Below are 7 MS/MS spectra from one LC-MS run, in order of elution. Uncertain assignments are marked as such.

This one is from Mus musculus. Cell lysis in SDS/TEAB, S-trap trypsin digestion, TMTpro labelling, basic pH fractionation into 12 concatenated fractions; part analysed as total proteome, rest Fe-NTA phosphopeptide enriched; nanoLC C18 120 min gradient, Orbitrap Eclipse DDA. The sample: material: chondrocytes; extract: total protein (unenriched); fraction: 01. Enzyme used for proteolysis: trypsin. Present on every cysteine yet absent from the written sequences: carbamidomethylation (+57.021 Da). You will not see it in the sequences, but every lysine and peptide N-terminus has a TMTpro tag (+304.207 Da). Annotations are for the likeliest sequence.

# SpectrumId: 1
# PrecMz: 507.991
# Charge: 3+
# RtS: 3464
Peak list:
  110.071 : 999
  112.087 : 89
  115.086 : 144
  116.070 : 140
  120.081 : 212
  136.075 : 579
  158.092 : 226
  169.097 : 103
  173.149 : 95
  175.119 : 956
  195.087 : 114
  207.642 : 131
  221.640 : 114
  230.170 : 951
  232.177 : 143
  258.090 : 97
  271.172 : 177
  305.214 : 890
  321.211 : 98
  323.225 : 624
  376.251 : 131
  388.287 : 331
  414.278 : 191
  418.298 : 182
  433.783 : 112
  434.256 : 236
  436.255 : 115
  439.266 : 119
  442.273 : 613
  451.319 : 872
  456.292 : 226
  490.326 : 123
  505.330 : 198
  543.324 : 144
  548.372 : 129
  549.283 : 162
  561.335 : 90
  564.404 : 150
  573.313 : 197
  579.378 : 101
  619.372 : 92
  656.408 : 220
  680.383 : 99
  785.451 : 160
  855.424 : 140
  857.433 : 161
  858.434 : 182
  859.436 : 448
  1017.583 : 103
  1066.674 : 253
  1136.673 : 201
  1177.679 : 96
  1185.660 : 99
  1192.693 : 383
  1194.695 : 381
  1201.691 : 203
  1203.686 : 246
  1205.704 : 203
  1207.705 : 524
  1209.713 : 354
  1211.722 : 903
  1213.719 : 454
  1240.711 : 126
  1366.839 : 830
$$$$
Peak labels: y1 at 175.12, whole tag at 305.21, b4 at 1066.67, y4 at 456.29, y1-NH3 at 158.09, y6 at 656.41, y7 at 785.45, y5 at 543.32, b3²⁺ at 490.33, y4-NH3 at 439.27, b2²⁺ at 433.78, immonium R-NH3 at 112.09
Peptide candidates: {"KELSPALR": "90%"}
Explained intensity: 19%; Stretches of unproven order: P5-L7

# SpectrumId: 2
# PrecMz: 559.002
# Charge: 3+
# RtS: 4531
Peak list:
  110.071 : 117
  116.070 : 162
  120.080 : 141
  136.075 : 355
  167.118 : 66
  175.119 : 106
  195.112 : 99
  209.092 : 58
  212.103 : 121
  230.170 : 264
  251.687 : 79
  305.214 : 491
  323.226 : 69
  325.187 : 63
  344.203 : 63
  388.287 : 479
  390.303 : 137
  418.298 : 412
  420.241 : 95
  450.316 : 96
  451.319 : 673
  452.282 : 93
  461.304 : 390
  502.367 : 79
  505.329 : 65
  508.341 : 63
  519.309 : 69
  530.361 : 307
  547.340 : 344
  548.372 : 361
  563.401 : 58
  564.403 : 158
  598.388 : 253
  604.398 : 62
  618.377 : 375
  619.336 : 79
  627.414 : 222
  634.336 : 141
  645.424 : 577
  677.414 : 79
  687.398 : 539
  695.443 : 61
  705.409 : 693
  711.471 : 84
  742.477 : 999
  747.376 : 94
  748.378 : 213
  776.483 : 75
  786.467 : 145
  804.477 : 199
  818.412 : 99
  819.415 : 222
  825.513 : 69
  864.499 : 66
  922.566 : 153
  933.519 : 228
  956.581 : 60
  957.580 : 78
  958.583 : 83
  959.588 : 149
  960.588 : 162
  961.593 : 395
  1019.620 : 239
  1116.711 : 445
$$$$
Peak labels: y4 at 742.48, b4 at 705.41, y3 at 645.42, b4-H2O at 687.40, whole tag at 305.21, b1 at 418.30, b3 at 618.38, y2 at 548.37, b2 at 547.34, y2-H2O at 530.36, b6 at 933.52, y3-H2O at 627.41, b5 at 804.48, y1 at 116.07, b5-H2O at 786.47, a1 at 390.30, a4 at 677.41, a5 at 776.48
Peptide candidates: {"IEASVEPPKP": "99%"}
Explained intensity: 47%; Stretches of unproven order: none
Likely also present: DVDNAYMIK/3 at m/z 559.64, with y1 at 451.32, b2 at 519.31, y2 at 564.40, b3 at 634.34, y3 at 695.44, b4 at 748.38, b5 at 819.42

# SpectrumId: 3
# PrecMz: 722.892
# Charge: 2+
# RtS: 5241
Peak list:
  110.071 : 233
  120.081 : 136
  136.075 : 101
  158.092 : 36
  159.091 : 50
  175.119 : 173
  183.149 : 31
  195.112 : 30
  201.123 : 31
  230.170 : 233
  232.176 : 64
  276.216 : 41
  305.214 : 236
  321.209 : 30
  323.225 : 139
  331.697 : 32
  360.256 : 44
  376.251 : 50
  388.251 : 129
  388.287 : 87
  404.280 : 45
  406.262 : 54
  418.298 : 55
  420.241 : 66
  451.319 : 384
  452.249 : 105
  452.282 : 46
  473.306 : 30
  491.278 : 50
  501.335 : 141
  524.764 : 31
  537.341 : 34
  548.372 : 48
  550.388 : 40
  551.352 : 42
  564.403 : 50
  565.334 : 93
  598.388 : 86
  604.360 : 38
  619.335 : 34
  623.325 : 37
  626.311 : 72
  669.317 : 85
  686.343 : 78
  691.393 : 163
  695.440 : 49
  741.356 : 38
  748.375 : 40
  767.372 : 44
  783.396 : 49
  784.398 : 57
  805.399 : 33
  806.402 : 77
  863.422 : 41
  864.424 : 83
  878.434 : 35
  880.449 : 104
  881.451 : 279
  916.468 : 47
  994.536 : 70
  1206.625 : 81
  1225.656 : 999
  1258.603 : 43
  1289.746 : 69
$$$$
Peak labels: whole tag at 305.21, y1 at 175.12, b2-CH4SO at 501.34, b1 at 452.25, y7 at 880.45, b2 at 565.33, y5-NH3 at 669.32, y5 at 686.34, immonium W at 159.09, y6 at 783.40, y7-NH3 at 863.42, y1-NH3 at 158.09, a2 at 537.34
Peptide candidates: {"M(+15.99)LPPPPMWR": "90%"}
Explained intensity: 20%; Stretches of unproven order: P5-W8
Likely also present: AQDEGHLSDIVPFK/3 at m/z 722.07, with y1 at 451.32, y2 at 598.39, b3 at 619.34, y3 at 695.44, b4 at 748.38, b5 at 805.40

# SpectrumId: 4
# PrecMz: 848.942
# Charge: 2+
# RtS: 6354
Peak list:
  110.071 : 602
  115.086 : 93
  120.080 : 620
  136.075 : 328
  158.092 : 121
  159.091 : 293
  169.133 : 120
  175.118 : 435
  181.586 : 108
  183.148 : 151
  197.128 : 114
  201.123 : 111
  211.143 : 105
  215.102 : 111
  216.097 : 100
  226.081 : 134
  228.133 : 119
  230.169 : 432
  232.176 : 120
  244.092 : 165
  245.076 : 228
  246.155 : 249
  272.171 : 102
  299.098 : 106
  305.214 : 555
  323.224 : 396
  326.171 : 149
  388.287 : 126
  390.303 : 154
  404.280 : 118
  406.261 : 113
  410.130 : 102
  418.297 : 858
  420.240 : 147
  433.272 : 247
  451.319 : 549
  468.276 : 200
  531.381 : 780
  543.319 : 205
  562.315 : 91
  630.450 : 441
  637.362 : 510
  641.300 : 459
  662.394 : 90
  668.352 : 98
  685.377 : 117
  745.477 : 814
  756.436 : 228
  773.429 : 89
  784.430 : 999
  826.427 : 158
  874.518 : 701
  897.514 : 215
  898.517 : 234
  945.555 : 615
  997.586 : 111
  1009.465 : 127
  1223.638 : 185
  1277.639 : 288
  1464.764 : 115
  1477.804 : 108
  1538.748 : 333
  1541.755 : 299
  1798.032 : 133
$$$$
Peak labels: whole tag at 305.21, y1 at 175.12, immonium Y at 136.08, immonium W at 159.09, y10 at 1277.64, b5 at 826.43, b1 at 420.24, y1-NH3 at 158.09, y5 at 685.38, y5-NH3 at 668.35, b3 at 562.32
Peptide candidates: {"DAATYWPLNWR": "90%"}
Explained intensity: 15%; Stretches of unproven order: T4-Y5, P7-W10
Likely also present: QFGFIVLTTSAGIM(+15.99)DHEEAR/3 at m/z 848.10, with y2 at 246.16, b3 at 637.36, y5 at 641.30, b4 at 784.43, b5 at 897.51

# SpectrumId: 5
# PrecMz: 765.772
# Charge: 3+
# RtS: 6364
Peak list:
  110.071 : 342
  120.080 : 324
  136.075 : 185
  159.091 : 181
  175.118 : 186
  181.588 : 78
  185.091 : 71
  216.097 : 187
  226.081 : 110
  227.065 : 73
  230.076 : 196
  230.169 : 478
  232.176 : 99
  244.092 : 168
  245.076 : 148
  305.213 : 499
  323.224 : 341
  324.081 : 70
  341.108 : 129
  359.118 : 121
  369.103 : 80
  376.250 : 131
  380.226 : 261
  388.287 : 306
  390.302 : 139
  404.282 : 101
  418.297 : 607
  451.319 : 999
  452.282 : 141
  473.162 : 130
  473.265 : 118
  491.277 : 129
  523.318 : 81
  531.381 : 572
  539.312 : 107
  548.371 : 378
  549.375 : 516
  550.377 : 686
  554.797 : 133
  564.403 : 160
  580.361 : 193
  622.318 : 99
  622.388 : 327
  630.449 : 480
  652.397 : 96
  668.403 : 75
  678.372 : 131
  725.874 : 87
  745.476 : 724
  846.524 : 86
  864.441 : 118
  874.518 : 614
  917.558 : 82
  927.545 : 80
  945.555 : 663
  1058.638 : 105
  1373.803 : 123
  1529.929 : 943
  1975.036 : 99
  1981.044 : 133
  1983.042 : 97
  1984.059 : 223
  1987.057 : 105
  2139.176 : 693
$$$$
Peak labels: y1 at 451.32, whole tag at 305.21, immonium F at 120.08, y2 at 580.36, b1 at 376.25, b2 at 491.28, b2-H2O at 473.27, b5 at 864.44, b3 at 622.32
Peptide candidates: {"ADMIELLGPRPFAEK": "90%"}
Explained intensity: 16%; Stretches of unproven order: I4-E5, L6-A13

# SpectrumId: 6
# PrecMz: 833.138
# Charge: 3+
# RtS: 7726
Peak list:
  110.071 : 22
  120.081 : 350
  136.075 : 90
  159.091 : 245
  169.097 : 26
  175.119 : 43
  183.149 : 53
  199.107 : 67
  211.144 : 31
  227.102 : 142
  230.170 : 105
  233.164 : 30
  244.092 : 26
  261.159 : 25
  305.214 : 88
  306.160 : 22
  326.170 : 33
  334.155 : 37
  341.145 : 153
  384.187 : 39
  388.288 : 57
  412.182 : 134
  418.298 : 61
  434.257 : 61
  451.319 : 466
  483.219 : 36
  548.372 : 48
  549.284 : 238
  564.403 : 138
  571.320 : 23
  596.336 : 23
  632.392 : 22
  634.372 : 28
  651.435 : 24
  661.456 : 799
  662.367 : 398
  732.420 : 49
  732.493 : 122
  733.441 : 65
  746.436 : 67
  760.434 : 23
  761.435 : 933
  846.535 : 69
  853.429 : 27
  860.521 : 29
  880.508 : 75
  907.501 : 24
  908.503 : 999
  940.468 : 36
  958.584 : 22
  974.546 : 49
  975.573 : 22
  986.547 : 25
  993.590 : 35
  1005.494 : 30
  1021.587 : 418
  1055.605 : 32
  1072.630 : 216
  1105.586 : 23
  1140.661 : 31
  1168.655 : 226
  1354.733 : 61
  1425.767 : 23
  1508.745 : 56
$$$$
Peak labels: b5 at 908.50, b4 at 761.44, y3 at 661.46, y1 at 451.32, b6 at 1021.59, b3 at 662.37, immonium F at 120.08, immonium W at 159.09, b2 at 549.28, b7 at 1168.66, y7 at 1072.63, PEN internal at 341.15, PE internal at 227.10, y2 at 564.40, APEN internal at 412.18, y4 at 732.49, whole tag at 305.21, a5 at 880.51, y5 at 846.54, PE-CO internal at 199.11, a4 at 733.44, b8 at 1354.73, b1 at 434.26, PL-CO internal at 183.15, FW internal at 334.16, a6 at 993.59, y7-NH3 at 1055.61, a7 at 1140.66, PL internal at 211.14, FI-CO internal at 233.16, a3 at 634.37, EN internal at 244.09, AP internal at 169.10, FI internal at 261.16, b9 at 1425.77, y6 at 975.57, FW-CO internal at 306.16
Peptide candidates: {"EDLVFIFWAPENAPLK": "99%"}
Explained intensity: 86%; Stretches of unproven order: none

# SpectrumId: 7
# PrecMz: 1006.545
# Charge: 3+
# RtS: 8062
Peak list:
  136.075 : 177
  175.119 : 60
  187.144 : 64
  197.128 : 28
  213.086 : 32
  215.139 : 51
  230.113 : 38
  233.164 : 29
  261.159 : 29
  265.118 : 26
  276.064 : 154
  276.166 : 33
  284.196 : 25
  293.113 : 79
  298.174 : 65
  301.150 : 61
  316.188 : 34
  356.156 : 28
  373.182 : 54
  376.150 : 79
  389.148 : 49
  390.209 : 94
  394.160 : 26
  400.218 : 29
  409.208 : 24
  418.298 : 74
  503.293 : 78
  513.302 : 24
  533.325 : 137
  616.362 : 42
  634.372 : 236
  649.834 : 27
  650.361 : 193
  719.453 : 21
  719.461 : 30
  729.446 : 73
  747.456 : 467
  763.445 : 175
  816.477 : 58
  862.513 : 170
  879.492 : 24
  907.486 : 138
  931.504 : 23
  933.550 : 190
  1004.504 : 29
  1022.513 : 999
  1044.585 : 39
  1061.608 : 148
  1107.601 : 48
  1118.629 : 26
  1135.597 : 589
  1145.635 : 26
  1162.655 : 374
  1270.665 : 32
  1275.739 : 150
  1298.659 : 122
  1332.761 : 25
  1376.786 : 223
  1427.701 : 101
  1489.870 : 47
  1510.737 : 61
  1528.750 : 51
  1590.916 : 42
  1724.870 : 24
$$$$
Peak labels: b6 at 1022.51, b7 at 1135.60, b4 at 747.46, y10 at 1162.66, b3 at 634.37, y12 at 1376.79, y5 at 650.36, y8 at 933.55, immonium Y at 136.08, y6 at 763.45, y7 at 862.51, CD internal at 276.06, y11 at 1275.74, y9 at 1061.61, b5 at 907.49, b2 at 533.33, b8 at 1298.66, b9 at 1427.70, y3 at 390.21, YET-H2O internal at 376.15, YE internal at 293.11, y4 at 503.29, b1 at 418.30, b4-H2O at 729.45, TLT-H2O internal at 298.17, TL-CO internal at 187.14, TQA internal at 301.15, b10-H2O at 1510.74, y1 at 175.12, y3-NH3 at 373.18, b10 at 1528.75, TL internal at 215.14, LCD internal at 389.15, a7 at 1107.60, y13 at 1489.87, b3-H2O at 616.36, y14 at 1590.92, y9-NH3 at 1044.59, TQ internal at 230.11, TLT internal at 316.19, y2 at 276.17, a8 at 1270.67, a4 at 719.46, IF-CO internal at 233.16, IF internal at 261.16, TQAV internal at 400.22, b6-H2O at 1004.50, TL-H2O internal at 197.13, YET internal at 394.16, y10-NH3 at 1145.64, YE-CO internal at 265.12, AVI internal at 284.20, b12-H2O at 1724.87, a5 at 879.49
Peptide candidates: {"LDTLCDLYETLTITQAVIFINTR": "60%", "LDTLCDLYETLTITQAVIFLNTR": "40%"}